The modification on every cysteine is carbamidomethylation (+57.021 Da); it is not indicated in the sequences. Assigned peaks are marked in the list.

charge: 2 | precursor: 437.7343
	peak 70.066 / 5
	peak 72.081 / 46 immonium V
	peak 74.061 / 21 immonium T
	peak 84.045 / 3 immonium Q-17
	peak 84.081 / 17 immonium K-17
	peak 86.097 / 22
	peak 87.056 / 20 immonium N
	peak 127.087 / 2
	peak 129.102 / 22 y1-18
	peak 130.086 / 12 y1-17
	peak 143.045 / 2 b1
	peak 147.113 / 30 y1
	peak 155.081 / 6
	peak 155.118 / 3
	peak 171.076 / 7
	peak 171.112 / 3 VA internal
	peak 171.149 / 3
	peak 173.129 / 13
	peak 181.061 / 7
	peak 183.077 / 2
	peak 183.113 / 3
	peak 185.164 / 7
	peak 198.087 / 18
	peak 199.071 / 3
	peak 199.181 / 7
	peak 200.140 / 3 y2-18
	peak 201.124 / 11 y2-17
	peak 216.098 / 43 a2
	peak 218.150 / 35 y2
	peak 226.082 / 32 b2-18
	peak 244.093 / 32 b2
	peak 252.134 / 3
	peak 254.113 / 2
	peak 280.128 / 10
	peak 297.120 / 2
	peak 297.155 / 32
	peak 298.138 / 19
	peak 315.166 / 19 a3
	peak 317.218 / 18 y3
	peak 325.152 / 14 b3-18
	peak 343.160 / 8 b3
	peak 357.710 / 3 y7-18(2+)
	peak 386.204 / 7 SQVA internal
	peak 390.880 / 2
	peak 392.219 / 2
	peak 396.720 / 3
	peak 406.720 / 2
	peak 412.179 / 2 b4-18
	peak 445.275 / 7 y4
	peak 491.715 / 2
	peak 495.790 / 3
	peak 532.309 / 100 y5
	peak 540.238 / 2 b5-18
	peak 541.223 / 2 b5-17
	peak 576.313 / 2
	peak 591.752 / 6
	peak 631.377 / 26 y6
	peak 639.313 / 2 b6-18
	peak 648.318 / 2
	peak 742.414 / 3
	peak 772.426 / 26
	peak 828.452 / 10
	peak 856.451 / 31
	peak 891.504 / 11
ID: [Formyl]-NTVSQVAK [80%]; else NT[Formyl]VSQVAK [5%]

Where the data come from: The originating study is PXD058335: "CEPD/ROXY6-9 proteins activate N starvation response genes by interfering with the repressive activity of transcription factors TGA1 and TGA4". The sample originates from Arabidopsis thaliana. Experimental condition: strain: Col-0; material: root; treatment: biotin 150 µM, 1 h; extract: streptavidin pull-down of biotinylated proteins. Digestion: trypsin. The mass spectrometer used for acquisition was Q Exactive HF. Fragment m/z values are singly charged equivalents where a charge could be assigned, and as recorded otherwise.